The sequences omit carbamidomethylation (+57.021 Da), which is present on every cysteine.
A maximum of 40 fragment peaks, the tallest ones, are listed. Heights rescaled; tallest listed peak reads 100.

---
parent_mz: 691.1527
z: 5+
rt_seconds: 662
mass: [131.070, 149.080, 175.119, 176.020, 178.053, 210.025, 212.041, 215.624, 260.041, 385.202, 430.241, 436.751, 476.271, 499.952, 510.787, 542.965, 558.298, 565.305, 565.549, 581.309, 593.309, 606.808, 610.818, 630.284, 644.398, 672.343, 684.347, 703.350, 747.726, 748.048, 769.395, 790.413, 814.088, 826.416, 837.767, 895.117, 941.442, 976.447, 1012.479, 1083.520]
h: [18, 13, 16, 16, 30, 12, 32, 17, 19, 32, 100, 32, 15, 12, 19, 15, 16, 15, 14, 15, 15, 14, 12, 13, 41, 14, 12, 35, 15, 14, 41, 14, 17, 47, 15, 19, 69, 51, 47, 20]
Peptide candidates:
1) RGPARPRPAPAIGEAEDKENQQAAN[+0.9840]GPNQPSAR, 90%
Theoretical neutral mass: 3450.7101 Da | Share of listed intensity explained: 56% | Backbone bonds with an ion: 14 of 32 | Protein: Y-box-binding protein 3 (Ybx3, Q9JKB3) | Precursor neutral mass: 3450.727 Da | Stretches of unproven order: R1-E14, K18-Q21, P30-A32
Fragment matches: 175.119 y1; 215.624 y4++; 385.202 y7++; 430.241 y4; 476.271 b14+++; 499.952 b15+++; 542.965 b16+++; 558.298 y5; 581.309 b17+++; 672.343 y6; 747.726 b21+++; 769.395 y7; 790.413 b22+++; 814.088 b23+++; 826.416 y8; 837.767 b24+++; 895.117 b26+++; 941.442 y9; 1012.479 y10; 1083.520 y11

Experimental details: Taxon: Mus musculus. Sample details: strain: C57BL/6; material: testis lysate; treatment: anti-TSSK2 immunoprecipitation; extract: co-immunoprecipitation on Protein G beads. Cleavage enzyme: trypsin. Acquisition details: instrument Q Exactive HF, fragmentation HCD.